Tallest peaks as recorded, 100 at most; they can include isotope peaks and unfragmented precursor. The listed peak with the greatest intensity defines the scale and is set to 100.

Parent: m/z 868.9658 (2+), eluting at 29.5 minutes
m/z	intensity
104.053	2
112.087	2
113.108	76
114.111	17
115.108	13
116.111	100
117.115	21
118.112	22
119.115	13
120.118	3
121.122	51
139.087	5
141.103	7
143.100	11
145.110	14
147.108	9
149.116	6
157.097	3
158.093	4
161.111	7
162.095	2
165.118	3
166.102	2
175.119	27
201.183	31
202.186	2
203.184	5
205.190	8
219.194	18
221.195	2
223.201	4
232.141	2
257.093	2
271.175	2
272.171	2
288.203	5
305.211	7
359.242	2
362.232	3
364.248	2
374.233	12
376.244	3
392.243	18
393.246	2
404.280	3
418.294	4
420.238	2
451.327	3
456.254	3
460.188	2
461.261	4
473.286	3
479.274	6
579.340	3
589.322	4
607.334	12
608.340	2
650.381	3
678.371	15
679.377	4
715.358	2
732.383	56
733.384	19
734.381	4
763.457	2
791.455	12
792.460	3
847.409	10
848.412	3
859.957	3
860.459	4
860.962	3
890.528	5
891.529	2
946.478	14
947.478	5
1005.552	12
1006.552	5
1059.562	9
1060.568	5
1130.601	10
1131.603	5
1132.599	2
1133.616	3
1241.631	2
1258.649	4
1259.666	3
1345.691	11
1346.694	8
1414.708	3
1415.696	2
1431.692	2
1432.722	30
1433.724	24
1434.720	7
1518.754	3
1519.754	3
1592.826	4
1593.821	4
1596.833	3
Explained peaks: imm(M) (104.053), imm(R-NH3) (112.087), reporter (113.108), reporter (114.111), reporter (115.108), reporter (116.111), reporter (117.115), reporter (118.112), reporter (119.115), reporter (120.118), reporter (121.122), y1-NH3 (158.093), y1 (175.119), y2-NH3 (271.175), y2 (288.203), whole tag (305.211), y3 (359.242), a1 (364.248), b1 (392.243), b1 13C (393.246), y4-NH3 (456.254), b2-H2O (461.261), y4 (473.286), b2 (479.274), a3 (579.340), b3-H2O (589.322), b3 (607.334), b3 13C (608.340), a4 (650.381), b4 (678.371), b4 13C (679.377), y7-NH3 (715.358), y7 (732.383), y7 13C (733.384), y7 13C2 (734.381), a5 (763.457), b5 (791.455), b5 13C (792.460), y8 (847.409), y8 13C (848.412), precursor-H2O++ (859.957), precursor-NH3++ (860.459), precursor-NH3++ 13C (860.962), b6 (890.528), b6 13C (891.529), y9 (946.478), y9 13C (947.478), b7 (1005.552), b7 13C (1006.552), y10 (1059.562), y10 13C (1060.568), y11 (1130.601), y11 13C (1131.603), y11 13C2 (1132.599), b9 (1133.616), y12-NH3 (1241.631), y12 (1258.649), y13 (1345.691), y13 13C (1346.694), b12-NH3 (1432.722), b12-NH3 13C (1433.724), b12-NH3 13C2 (1434.720)
Assignment: (+304.21)-SSQAIVDGAMNALR (very high, 99%)
Formula: C65[13C]7H125N22[15N]O24S; Explained intensity: 78%; Source protein: Protein disulfide-isomerase A6 (A0A3Q1GFS4); Protein's organism: Acanthochromis polyacanthus; Order not fixed by the main ion series: G8-A9

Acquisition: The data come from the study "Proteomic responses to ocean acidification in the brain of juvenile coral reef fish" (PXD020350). organism=Acanthochromis polyacanthus. Proteolysis: trypsin. Note that the instrument was Q Exactive HF.